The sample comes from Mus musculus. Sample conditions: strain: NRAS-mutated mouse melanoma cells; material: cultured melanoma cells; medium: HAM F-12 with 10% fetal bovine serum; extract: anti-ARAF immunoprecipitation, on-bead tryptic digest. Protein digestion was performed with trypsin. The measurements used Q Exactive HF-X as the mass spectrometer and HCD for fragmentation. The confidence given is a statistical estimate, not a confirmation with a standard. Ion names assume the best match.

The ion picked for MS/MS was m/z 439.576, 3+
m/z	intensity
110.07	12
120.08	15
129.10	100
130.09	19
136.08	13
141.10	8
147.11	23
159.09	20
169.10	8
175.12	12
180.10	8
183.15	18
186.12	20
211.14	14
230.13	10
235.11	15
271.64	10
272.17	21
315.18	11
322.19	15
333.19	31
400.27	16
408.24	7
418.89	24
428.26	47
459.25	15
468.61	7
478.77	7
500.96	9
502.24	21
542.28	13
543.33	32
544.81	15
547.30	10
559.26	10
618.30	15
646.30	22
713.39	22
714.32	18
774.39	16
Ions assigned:
147.11  y(1) +K
333.19  y(2) +W
543.33  y(4) +PI
272.17  y(4)^2+
408.24  y(7)^2+ +GSK
502.24  b(4)
559.26  b(5) +G
646.30  b(6) +S
774.39  b(7) +K
129.10  y(1)-18
130.09  y(1)-17
618.30  a(6)
159.09  immonium W
Candidate sequences:
1. MRVDGSKPIWK (99%)
Mods: none; Formula: C59H97N17O15S; Theoretical neutral mass: 1315.7071 Da; Explained intensity: 46%; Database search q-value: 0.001; Source protein: FMR1-interacting protein NUFIP2 (Nufip2, Q5F2E7); Species: Mus musculus; Precursor neutral mass: 1315.706 Da